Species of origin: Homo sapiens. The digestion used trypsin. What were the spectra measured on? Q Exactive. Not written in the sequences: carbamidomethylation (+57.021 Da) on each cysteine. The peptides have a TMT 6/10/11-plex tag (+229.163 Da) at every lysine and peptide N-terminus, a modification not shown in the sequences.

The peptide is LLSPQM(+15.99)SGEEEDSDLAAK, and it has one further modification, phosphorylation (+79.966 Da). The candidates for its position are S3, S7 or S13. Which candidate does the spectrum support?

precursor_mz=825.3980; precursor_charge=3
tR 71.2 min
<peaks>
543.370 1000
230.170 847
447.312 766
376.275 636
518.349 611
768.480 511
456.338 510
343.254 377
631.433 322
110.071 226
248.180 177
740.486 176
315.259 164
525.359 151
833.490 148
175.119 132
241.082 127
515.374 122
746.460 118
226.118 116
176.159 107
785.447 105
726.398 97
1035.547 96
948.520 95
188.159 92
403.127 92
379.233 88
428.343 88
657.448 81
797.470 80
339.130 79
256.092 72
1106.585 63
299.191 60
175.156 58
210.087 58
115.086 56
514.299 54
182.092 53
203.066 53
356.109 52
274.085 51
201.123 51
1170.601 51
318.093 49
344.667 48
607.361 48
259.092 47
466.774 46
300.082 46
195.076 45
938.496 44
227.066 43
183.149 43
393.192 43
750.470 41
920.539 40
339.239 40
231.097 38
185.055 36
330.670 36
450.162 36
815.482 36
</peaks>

The fragment evidence, b3+ at 543.370 and b5+ at 768.480, agrees with S7 but not with S3. Judged by y6+ at 833.490 and y7+ at 948.520, the fit is to S7 and not to S13. The modification resides on S7; written in full, LLSPQM(+15.99)S(+79.97)GEEEDSDLAAK.

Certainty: 99%
Assignments: b3+ at 543.370; intact tag at 230.170; y2+ at 447.312; y1+ at 376.275; y3+ at 518.349; b5+ at 768.480; b2+ at 456.338; b1+ at 343.254; y4+ at 631.433; a5+ at 740.486; a1+ at 315.259; b3-H2O+ at 525.359; y6+ at 833.490; EE-H2O internal at 241.082; a3+ at 515.374; y5+ at 746.460; PQ internal at 226.118; y7+ at 948.520; a2+ at 428.343; DS internal at 203.066; LS internal at 201.123; b9-H3PO4+ at 1170.601; DSD internal at 318.093; EE internal at 259.092; DSD-H2O internal at 300.082; b5-H2O+ at 750.470; EE-CO internal at 231.097; DS-H2O internal at 185.055; y6-H2O+ at 815.482